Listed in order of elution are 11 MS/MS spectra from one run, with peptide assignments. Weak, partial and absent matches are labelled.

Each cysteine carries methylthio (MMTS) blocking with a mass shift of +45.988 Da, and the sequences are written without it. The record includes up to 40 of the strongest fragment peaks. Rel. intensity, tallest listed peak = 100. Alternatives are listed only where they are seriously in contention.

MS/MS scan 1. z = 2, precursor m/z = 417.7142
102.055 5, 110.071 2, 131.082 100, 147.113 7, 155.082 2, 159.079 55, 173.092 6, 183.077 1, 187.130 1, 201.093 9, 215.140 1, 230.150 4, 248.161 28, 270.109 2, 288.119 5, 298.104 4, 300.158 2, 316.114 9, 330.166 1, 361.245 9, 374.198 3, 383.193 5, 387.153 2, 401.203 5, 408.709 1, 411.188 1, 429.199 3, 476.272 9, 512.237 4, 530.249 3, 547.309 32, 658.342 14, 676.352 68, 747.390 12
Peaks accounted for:
  147.113 y1
  248.161 y2
  361.245 y3
  476.272 y4
  547.309 y5
  676.352 y6
  747.390 y7
  374.198 y7++
  159.079 b2
  288.119 b3
  230.150 y2-H2O
  658.342 y6-H2O
  330.166 y6-NH3++
  270.109 b3-H2O
  131.082 a2
  408.709 parent-H2O++
  215.140 internal IT
  298.104 internal EAD-H2O
  300.158 internal ADI
  316.114 internal EAD
  387.153 internal AEAD
  401.203 internal ADIT
  429.199 internal EADI
  102.055 E immonium
Best hit: SAEADITK
Estimated confidence: confident
Other candidates: none close
Precursor error: +0.9 ppm | Matched intensity: 92% | Order taken from the database: none

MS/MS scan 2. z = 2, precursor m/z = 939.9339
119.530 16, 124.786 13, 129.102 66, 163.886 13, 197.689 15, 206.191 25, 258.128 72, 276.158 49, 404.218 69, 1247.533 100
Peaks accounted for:
  276.158 y2
  404.218 y3
  1247.533 y10
  129.102 y1-H2O
Best hit: KFQEVNHDYNEAQEK
Estimated confidence: tentative
Other candidates: none close

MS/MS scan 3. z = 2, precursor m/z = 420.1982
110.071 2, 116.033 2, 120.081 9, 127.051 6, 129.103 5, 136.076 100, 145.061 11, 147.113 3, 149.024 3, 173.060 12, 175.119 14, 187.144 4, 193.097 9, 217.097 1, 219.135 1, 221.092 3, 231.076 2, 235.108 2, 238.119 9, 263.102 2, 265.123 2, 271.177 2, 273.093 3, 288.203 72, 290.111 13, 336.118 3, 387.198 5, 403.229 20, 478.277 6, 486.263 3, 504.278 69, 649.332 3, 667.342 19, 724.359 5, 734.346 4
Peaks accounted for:
  175.119 y1
  288.203 y2
  403.229 y3
  504.278 y4
  667.342 y5
  724.359 y6
  336.118 b3
  271.177 y2-NH3
  486.263 y4-H2O
  649.332 y5-H2O
  145.061 a2
  193.097 internal GY-CO
  221.092 internal GY
  136.076 Y immonium
Best hit: DGYTDIR
Estimated confidence: fairly confident
Other candidates: DGYTDLR [doubtful]
Mass alone cannot separate the I and L versions.
Precursor error: -0.3 ppm | Matched intensity: 78% | Order taken from the database: none

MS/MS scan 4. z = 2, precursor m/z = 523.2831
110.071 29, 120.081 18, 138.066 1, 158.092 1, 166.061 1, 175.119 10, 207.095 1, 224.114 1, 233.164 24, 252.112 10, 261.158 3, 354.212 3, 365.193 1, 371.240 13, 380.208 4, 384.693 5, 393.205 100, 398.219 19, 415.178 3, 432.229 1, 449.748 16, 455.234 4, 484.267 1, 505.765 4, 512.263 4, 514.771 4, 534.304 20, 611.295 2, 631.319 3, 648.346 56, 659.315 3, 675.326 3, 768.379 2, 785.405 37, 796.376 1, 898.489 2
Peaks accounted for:
  175.119 y1
  371.240 y3
  534.304 y4
  648.346 y5
  785.405 y6
  393.205 y6++
  898.489 y7
  449.748 y7++
  261.158 b2
  398.219 b3
  512.263 b4
  675.326 b5
  158.092 y1-NH3
  354.212 y3-NH3
  631.319 y5-NH3
  768.379 y6-NH3
  384.693 y6-NH3++
  380.208 b3-H2O
  233.164 a2
  484.267 a4
  514.771 parent-NH3++
  365.193 internal LHN
  110.071 H immonium
  120.081 F immonium
Best hit: FLHNYPVR
Estimated confidence: confident
Other candidates: none close
Precursor error: +1.1 ppm | Matched intensity: 92% | Order taken from the database: P6-V7

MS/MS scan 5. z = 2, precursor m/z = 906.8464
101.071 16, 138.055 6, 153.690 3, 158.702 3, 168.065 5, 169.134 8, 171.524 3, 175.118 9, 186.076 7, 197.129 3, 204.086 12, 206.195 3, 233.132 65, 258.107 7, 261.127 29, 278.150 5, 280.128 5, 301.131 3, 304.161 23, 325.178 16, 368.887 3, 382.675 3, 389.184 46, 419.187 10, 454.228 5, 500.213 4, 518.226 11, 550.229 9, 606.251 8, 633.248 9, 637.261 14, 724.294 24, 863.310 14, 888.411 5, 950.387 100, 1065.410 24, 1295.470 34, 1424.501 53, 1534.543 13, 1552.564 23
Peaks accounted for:
  175.118 y1
  304.161 y2
  419.187 y3
  550.229 y4
  637.261 y5
  724.294 y6
  950.387 y8
  1065.410 y9
  1295.470 y11
  1424.501 y12
  1552.564 y13
  261.127 b2
  389.184 b3
  518.226 b4
  633.248 b5
  863.310 b7
  1534.543 y13-H2O
  197.129 b2-CH4SO
  454.228 b4-CH4SO
  500.213 b4-H2O
  233.132 a2
  258.107 internal QE
  101.071 Q immonium
Best hit: M(+15.99)LQEDDDPESSMDER
Estimated confidence: confident
Other candidates: none close
Precursor error: -2.4 ppm | Matched intensity: 85% | Order taken from the database: M1-L2, P8-E9

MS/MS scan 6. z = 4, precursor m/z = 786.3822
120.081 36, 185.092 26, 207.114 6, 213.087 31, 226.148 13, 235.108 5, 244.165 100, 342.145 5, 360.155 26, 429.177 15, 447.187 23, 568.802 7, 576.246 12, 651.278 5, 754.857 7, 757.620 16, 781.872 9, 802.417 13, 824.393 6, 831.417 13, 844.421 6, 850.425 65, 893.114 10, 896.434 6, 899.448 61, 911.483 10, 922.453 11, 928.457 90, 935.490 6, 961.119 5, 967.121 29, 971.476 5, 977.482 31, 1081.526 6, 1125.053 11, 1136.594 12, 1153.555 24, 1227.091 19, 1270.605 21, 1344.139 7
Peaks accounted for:
  244.165 y2
  911.483 y8
  1136.594 y10
  568.802 y10++
  935.490 y16++
  1125.053 y19++
  831.417 y22+++
  850.425 y23+++
  899.448 y24+++
  928.457 y25+++
  977.482 y26+++
  213.087 b2
  360.155 b3
  447.187 b4
  651.278 b6
  1344.139 b24++
  896.434 b24+++
  967.121 b26+++
  342.145 b3-H2O
  429.177 b4-H2O
  576.246 b5-H2O
  185.092 a2
  207.114 internal FS-CO
  235.108 internal FS
  120.081 F immonium
Best hit: DPFSFGSGVDTYHKDQPKPQPETKPDPK
Estimated confidence: fairly confident
Other candidates: none close
Precursor error: -1.5 ppm | Matched intensity: 79% | Order taken from the database: D1-P2, S7-V9, D10-Y12, H13-K18, P19-Q20, P21-K24, P25-D26, P27-K28

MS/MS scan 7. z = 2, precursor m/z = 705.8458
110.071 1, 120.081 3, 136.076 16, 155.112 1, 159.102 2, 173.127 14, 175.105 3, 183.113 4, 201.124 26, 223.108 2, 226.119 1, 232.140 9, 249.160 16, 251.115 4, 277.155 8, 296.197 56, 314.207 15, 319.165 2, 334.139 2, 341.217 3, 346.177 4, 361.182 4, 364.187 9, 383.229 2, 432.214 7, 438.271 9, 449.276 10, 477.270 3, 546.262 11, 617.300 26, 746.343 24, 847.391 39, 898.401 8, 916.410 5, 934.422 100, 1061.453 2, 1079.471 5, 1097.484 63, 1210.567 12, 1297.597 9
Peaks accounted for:
  232.140 y2
  361.182 y3
  546.262 y5
  617.300 y6
  746.343 y7
  847.391 y8
  934.422 y9
  1097.484 y10
  1210.567 y11
  1297.597 y12
  201.124 b2
  314.207 b3
  477.270 b4
  916.410 y9-H2O
  1079.471 y10-H2O
  183.113 b2-H2O
  296.197 b3-H2O
  173.127 a2
  449.276 a4
  249.160 internal LY-CO
  277.155 internal LY
  346.177 internal SLY-H2O
  364.187 internal SLY
  136.076 Y immonium
Best hit: LSLYSTEANAEGR
Estimated confidence: confident
Other candidates: none close
Precursor error: -1.2 ppm | Matched intensity: 91% | Order taken from the database: N9-A10, G12-R13

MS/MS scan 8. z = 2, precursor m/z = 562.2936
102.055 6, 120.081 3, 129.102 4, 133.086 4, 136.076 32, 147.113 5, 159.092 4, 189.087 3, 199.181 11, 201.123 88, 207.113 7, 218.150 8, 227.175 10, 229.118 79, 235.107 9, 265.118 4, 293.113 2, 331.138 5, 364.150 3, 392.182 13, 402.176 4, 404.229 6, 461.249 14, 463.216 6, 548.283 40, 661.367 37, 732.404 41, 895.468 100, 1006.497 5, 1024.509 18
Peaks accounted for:
  147.113 y1
  218.150 y2
  404.229 y3
  461.249 y4
  548.283 y5
  661.367 y6
  732.404 y7
  895.468 y8
  1024.509 y9
  229.118 b2
  392.182 b3
  463.216 b4
  129.102 y1-H2O
  1006.497 y9-H2O
  201.123 a2
  207.113 internal YA-CO
  235.107 internal YA
  265.118 internal EY-CO
  293.113 internal EY
  331.138 internal SGW
  364.150 internal EYA
  402.176 internal SGWA
  102.055 E immonium
  136.076 Y immonium
  159.092 W immonium
Best hit: VEYAISGWAK
Estimated confidence: confident
Other candidates: none close
Precursor error: +1.5 ppm | Matched intensity: 95% | Order taken from the database: none

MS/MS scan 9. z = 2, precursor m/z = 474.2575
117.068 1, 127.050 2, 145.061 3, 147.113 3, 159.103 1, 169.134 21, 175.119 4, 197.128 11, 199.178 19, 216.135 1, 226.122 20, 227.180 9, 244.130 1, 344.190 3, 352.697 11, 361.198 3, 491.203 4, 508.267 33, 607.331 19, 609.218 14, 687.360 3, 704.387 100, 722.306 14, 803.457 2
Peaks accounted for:
  175.119 y1
  361.198 y2
  508.267 y3
  607.331 y4
  704.387 y5
  352.697 y5++
  803.457 y6
  145.061 b2
  244.130 b3
  687.360 y5-NH3
  127.050 b2-H2O
  117.068 a2
  216.135 a3
  169.134 internal VP-CO
  197.128 internal VP
Best hit: GSVPVFWR
Estimated confidence: confident
Other candidates: none close
Precursor error: -2.1 ppm | Matched intensity: 71% | Order taken from the database: G1-S2

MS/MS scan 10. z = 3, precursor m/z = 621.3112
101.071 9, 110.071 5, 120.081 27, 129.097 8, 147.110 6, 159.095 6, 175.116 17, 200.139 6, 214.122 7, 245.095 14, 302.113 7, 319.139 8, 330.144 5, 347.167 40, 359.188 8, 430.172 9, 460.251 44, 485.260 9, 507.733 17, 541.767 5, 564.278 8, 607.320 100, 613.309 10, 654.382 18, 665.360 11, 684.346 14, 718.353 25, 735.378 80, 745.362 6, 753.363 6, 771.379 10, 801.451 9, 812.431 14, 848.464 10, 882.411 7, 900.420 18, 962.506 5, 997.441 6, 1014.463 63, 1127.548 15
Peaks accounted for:
  175.116 y1
  347.167 y3
  460.251 y4
  607.320 y5
  735.378 y6
  848.464 y7
  962.506 y8
  613.309 b5
  684.346 b6
  771.379 b7
  900.420 b8
  1014.463 b9
  507.733 b9++
  1127.548 b10
  564.278 b10++
  330.144 y3-NH3
  718.353 y6-NH3
  359.188 y6-H2O++
  753.363 b7-H2O
  882.411 b8-H2O
  997.441 b9-NH3
  101.071 Q immonium
  110.071 H immonium
  120.081 F immonium
Best hit: FSIHQASENIQFLGDR
Estimated confidence: confident
Other candidates: none close
Precursor error: -0.0 ppm | Matched intensity: 79% | Order taken from the database: F1-Q5, G14-D15

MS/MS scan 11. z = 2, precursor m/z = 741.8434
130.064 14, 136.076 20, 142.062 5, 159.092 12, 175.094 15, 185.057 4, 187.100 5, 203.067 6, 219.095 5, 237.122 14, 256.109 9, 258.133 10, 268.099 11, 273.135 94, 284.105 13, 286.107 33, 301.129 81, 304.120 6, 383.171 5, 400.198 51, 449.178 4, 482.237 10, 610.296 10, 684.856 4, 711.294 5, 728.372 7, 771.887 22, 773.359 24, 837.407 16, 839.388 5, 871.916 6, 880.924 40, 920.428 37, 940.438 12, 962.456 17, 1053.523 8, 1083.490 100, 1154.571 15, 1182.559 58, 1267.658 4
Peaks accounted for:
  482.237 y4
  610.296 y5
  773.359 y6
  920.428 y7
  1083.490 y8
  1182.559 y9
  301.129 b2
  400.198 b3
  284.105 b2-NH3
  383.171 b3-NH3
  273.135 a2
  136.076 Y immonium
  159.092 W immonium
Best hit: NWVYFYQGYSR
Estimated confidence: confident
Other candidates: none close
Precursor error: -0.4 ppm | Matched intensity: 63% | Order taken from the database: N1-W2, G8-R11

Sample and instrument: organism=Paramecium triaurelia. Sample details: strain: 51; material: whole cells; time: about 1.5 h before onset of autogamy; extract: anti-FLAG immunoprecipitation. Protease: trypsin. Measured on LTQ Orbitrap Elite.